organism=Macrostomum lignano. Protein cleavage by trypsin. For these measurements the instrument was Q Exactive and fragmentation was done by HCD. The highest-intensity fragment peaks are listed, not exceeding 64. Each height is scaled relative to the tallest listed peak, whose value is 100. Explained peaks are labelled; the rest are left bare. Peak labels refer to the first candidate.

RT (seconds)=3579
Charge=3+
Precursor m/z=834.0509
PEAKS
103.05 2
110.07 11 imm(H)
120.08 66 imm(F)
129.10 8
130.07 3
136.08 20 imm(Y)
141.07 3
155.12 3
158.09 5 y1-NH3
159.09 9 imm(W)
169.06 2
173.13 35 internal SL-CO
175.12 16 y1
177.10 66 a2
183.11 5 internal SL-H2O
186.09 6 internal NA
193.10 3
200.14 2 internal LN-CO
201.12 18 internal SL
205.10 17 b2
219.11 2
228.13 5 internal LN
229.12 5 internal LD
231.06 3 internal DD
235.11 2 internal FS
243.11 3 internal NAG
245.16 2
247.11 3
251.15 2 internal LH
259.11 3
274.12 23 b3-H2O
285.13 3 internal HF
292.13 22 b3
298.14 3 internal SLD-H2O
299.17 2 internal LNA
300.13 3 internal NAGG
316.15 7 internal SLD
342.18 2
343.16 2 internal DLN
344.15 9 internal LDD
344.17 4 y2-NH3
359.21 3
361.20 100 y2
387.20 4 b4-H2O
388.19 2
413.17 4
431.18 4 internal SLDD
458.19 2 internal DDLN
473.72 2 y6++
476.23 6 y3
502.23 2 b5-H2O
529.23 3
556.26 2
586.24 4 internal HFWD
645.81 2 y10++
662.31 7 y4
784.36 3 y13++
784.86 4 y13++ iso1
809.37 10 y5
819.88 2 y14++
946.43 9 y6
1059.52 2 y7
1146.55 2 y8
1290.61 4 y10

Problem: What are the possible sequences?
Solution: GFSLDDLNAGGYGSSLHFWDWR
Reliability: secure
Other contenders: none

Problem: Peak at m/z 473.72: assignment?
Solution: That peak, m/z 473.72, is y6++: the last 6 residues (HFWDWR), charge 2+.

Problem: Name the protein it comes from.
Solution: Methanethiol oxidase (A0A1I8HDK9), residues 210 to 231 (other genes whose proteins hold it: 2).